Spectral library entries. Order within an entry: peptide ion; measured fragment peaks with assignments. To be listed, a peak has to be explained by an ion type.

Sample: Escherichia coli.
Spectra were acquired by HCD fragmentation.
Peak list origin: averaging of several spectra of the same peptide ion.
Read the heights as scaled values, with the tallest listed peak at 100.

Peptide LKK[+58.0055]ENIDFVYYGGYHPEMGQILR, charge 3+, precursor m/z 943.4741
472.257[31] [y8++],
540.785[56] [y9++],
679.338[42] [y12++],
717.409[46] [y6],
760.871[44] [y13++],
833.394[32] [y14-H2O++],
842.400[70] [y14++],
937.479[37] [prec-H2O+++],
965.470[44] [y16++],
1022.984[65] [y17++],
1079.521[34] [y18++],
1080.555[98] [y9],
1136.546[44] [y19++],
1201.071[61] [y20++],
1300.642[30] [y11],
1357.669[100] [y12],
1520.731[63] [y13],
1683.796[56] [y14]
Est. probability: 99%

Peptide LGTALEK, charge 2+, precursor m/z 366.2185
129.102[39] [y1-H2O],
130.086[24] [y1-NH3],
143.118[19] [a2],
147.113[40] [y1],
171.113[26] [b2],
212.103[26] [int. GTA-H2O],
230.113[12] [int. GTA],
258.145[28] [y2-H2O],
276.155[31] [y2],
357.213[13] [prec-H2O++],
389.239[21] [y3],
460.276[20] [y4],
561.323[23] [y5],
600.334[35] [y6-H2O],
618.344[100] [y6]
Est. probability: 99%

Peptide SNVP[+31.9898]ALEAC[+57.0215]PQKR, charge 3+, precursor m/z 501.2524
174.087[8] [a2],
175.119[19] [y1],
185.055[12] [b2-NH3],
202.082[100] [b2],
301.150[9] [b3],
528.325[18] [y4],
688.357[7] [y5],
759.392[12] [y6],
888.432[8] [y7]
Est. probability: 99%